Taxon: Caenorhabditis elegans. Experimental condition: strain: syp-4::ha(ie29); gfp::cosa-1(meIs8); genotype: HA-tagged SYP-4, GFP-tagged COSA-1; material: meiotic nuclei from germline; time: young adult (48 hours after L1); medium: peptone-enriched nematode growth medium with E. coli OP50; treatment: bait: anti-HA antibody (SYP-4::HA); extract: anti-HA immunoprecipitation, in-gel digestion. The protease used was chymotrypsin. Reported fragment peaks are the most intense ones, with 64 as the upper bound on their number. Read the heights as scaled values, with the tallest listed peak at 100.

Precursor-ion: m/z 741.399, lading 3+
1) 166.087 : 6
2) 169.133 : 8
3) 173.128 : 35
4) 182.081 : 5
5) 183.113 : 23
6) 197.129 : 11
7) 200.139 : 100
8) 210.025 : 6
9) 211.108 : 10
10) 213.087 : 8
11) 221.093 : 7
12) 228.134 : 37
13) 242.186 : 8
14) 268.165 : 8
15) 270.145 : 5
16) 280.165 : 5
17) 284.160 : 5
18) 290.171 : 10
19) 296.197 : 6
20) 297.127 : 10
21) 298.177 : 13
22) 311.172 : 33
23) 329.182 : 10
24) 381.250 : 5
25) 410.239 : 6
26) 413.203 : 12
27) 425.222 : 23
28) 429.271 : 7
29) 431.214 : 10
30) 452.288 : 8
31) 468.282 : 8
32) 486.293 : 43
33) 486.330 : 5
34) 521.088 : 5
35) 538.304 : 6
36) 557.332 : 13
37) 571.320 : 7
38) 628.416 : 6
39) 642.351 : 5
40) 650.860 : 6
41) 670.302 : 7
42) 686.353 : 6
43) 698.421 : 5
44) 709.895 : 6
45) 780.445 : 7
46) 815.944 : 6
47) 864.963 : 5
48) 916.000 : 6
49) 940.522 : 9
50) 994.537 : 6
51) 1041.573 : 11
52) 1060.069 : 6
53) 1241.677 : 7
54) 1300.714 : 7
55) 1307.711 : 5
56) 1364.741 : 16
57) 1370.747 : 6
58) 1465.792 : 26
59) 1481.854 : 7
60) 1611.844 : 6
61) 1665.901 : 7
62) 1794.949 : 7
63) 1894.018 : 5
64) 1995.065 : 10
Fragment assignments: 166.087 y1, 200.139 a2, 211.108 b2-17, 228.134 b2, 242.186 int. IK, 297.127 y2, 311.172 b3-18, 329.182 b3, 410.239 b4-18, 425.222 y3, 431.214 int. TVET, 538.304 y4, 780.445 y6, 994.537 y8, 1307.711 y11, 1364.741 y12, 1465.792 y13, 1665.901 y15, 1794.949 y16, 1894.018 y17, 1995.065 y18
Sequences that fit:
* NLTVETVTGGQKVDKNIKMF (firm)
Mods: none | Formula: C97H164N26O31S | Calculated monoisotopic mass: 2221.1777 Da | Share of listed intensity explained: 47% | Neutral mass: 2221.175 Da